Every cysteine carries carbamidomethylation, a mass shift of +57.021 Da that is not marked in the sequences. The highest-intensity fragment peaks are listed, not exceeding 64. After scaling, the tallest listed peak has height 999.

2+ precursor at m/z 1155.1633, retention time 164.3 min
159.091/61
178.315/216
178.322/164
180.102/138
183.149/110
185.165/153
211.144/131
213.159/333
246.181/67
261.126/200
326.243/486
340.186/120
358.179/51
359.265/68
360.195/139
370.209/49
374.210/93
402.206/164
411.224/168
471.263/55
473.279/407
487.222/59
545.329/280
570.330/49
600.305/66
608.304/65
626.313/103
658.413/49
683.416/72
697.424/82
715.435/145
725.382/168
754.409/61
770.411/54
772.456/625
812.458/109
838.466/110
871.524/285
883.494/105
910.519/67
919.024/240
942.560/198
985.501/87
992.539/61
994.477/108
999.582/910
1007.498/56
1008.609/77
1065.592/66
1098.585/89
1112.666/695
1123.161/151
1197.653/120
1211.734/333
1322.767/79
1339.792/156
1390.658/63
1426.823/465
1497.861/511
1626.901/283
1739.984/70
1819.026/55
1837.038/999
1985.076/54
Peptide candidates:
1) VILM[Oxidation]PLEASQVIGAVGGIGEIVK, confident, 99%
PTMs: oxidation on M4
Formula: C104H181N25O31S
Theoretical neutral mass: 2308.3076 Da
Matched intensity: 83%
Bond coverage: 19 of 22
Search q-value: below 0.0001
Order taken from the database: V1-I2, G19-E20, V22-K23
Ions assigned:
- 246.18: y(2)+
- 359.27: y(3)+
- 545.33: y(5)+
- 658.41: y(6)+
- 715.44: y(7)+
- 772.46: y(8)+
- 871.52: y(9)+
- 942.56: y(10)+
- 999.58: y(11)+
- 1112.67: y(12)+
- 1211.73: y(13)+
- 1339.79: y(14)+
- 1426.82: y(15)+
- 1497.86: y(16)+
- 1626.90: y(17)+
- 1739.98: y(18)+
- 1837.04: y(19)+
- 919.02: y(19)++
- 992.54: y(20)++
- 213.16: b(2)+
- 326.24: b(3)+
- 473.28: b(4)+
- 570.33: b(5)+
- 683.42: b(6)+
- 812.46: b(7)+
- 883.49: b(8)+
- 1098.59: b(10)+
- 1197.65: b(11)+
- 697.42: y(7)-H2O+
- 1322.77: y(14)-NH3+
- 1819.03: y(19)-H2O+
- 910.52: y(19)-NH3++
- 185.17: a(2)+
- 1123.16: prec-CH4SO++
- 183.15: int PL-CO
- 211.14: int PL
- 261.13: int LM[Oxidation]
- 340.19: int PLE
- 358.18: int LM[Oxidation]P
- 374.21: int ILM[Oxidation]
- 411.22: int PLEA
- 471.26: int ILM[Oxidation]P
- 487.22: int M[Oxidation]PLE
- 626.31: int PLEASQ

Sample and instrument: Sample details: organism: Homo sapiens; method: Orbitrap Fusion Lumos, trypsin digest, EThcD. The sample was digested using trypsin. For these spectra the fragmentation method was HCD.